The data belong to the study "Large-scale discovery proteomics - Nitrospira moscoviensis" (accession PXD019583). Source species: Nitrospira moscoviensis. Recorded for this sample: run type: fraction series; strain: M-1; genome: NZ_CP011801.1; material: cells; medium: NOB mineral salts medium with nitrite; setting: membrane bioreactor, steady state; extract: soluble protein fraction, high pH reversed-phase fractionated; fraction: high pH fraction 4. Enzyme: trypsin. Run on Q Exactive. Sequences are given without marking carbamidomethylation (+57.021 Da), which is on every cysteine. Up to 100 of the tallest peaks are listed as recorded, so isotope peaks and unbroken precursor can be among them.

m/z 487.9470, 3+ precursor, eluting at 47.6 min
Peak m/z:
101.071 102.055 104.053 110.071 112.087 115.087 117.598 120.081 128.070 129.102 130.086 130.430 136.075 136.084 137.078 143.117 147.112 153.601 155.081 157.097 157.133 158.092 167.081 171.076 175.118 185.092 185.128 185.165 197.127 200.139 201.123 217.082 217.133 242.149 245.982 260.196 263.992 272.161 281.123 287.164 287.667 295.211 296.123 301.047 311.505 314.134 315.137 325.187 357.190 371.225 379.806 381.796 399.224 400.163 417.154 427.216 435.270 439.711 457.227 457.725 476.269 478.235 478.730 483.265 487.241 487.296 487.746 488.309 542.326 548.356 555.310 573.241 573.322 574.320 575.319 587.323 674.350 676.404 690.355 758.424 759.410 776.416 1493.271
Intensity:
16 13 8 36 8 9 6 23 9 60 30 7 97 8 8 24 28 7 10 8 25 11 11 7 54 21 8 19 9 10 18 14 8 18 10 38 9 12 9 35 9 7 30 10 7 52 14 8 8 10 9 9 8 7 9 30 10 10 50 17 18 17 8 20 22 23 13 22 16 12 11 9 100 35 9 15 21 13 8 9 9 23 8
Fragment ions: 101.071 imm(Q) | 102.055 imm(E) | 129.102 y1-H2O | 130.086 y1-NH3 | 136.075 imm(Y) | 137.078 imm(Y) 13C | 147.112 y1 | 200.139 b2 | 260.196 y2 | 287.164 y5²⁺ | 287.667 y5²⁺ 13C | 295.211 b3-H2O | 296.123 internal PSE-H2O | 314.134 internal PSE | 315.137 internal PSE 13C | 371.225 y3-H2O | 427.216 internal LPSE | 476.269 y4 | 542.326 b5 | 555.310 y5-H2O | 573.322 y5 | 574.320 y5 13C | 575.319 y5 13C2 | 758.424 b7-H2O | 759.410 b7-NH3
Suggested sequence: AKLQTYALPSELK
P(correct): 99%
PTMs: none
Mass error: -3.2 ppm
Explained intensity: 46%
Protein match: Negative regulator of genetic competence ClpC/MecB (clpC, A0A0K2GD33)
Taxon: Nitrospira moscoviensis